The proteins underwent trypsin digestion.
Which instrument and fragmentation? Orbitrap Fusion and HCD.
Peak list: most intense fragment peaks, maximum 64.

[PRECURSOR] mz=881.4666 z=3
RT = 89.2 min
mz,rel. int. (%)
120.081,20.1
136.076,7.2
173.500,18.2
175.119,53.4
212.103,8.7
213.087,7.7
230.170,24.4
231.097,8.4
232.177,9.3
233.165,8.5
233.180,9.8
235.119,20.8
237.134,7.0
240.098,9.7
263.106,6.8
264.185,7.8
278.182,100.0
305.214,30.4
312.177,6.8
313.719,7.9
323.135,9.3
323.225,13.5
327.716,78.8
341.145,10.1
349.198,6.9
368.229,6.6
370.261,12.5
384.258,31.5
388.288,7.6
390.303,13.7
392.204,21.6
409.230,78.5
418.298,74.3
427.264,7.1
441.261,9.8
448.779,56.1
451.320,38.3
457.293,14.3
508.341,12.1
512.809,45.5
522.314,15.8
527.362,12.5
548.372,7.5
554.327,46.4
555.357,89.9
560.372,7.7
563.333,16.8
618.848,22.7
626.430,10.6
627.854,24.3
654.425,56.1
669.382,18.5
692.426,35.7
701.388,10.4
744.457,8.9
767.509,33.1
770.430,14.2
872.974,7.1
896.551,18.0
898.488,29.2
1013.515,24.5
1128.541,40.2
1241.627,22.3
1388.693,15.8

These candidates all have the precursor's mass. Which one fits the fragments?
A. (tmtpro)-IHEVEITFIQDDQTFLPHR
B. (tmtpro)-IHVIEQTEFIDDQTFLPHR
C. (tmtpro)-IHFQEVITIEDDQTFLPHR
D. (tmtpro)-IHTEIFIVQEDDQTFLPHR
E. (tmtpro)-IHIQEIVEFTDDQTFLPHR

(tmtpro)-IHVIEQTEFIDDQTFLPHR, labeled B.

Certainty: near certain, 99%
Ions assigned: 278.182 -> b2++ | 555.357 -> b2+ | 327.716 -> b3++ | 409.230 -> y3+ | 418.298 -> b1+ | 448.779 -> b5++ | 654.425 -> b3+ | 175.119 -> y1+ | 554.327 -> b7-H2O++ | 512.809 -> b6++ | 1128.541 -> y9+ | 767.509 -> b4+ | 384.258 -> b4++ | 305.214 -> whole tag | 898.488 -> y7+ | 1013.515 -> y8+ | 627.854 -> b8++ | 618.848 -> b8-H2O++ | 1241.627 -> y10+ | 392.204 -> y3-NH3+ | 235.119 -> PH internal | 120.081 -> immonium F | 669.382 -> y5+ | 896.551 -> b5+ | 563.333 -> b7++ | 522.314 -> y4+ | 1388.693 -> y11+ | 770.430 -> y6+ | 390.303 -> a1+ | 527.362 -> a2+ | 626.430 -> a3+ | 701.388 -> b9++ | 231.097 -> TE internal | 213.087 -> TE-H2O internal | 237.134 -> HV internal | 312.177 -> y2+